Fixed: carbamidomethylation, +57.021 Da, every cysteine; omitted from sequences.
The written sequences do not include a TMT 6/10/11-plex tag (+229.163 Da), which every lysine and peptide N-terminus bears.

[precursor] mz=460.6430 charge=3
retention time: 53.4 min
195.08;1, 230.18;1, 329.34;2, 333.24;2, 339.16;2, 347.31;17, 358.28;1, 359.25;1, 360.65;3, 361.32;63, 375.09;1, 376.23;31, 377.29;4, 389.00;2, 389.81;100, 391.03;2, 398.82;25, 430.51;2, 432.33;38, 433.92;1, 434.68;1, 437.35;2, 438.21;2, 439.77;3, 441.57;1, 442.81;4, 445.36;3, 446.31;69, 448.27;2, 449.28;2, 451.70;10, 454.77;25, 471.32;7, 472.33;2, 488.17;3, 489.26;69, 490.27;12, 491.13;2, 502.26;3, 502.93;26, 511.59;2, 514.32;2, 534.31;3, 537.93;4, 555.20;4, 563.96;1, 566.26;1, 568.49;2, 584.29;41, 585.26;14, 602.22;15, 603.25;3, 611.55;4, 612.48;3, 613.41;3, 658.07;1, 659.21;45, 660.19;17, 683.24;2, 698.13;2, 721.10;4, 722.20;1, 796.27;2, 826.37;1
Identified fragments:
- 361.32: b4 2+
- 376.23: y1
- 377.29: y1 iso1
- 389.81: b5 2+
- 398.82: y5 2+
- 446.31: b6 2+
- 454.77: parent-H2O 3+
- 489.26: y2
- 490.27: y2 iso1
- 502.93: b7 2+
- 584.29: b3
- 585.26: b3 iso1
- 602.22: y3
- 603.25: y3 iso1
- 659.21: y4
- 660.19: y4 iso1
Best hit: QLLHGILK
Certainty: 99%
Next best: none
Modifications: only the fixed ones
Formula: C59[13C]8H116N14[15N]2O14
Theoretical neutral mass: 1378.9066 Da
Matched intensity: 77%
Bonds covered: 5 of 7
Precursor neutral mass: 1378.907 Da

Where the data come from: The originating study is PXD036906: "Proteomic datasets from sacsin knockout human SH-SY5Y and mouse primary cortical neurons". The sample was taken from Mus musculus. The proteins had been digested by trypsin. The peptide ions were fragmented by CID. Fragment tolerance: 0.5 m/z.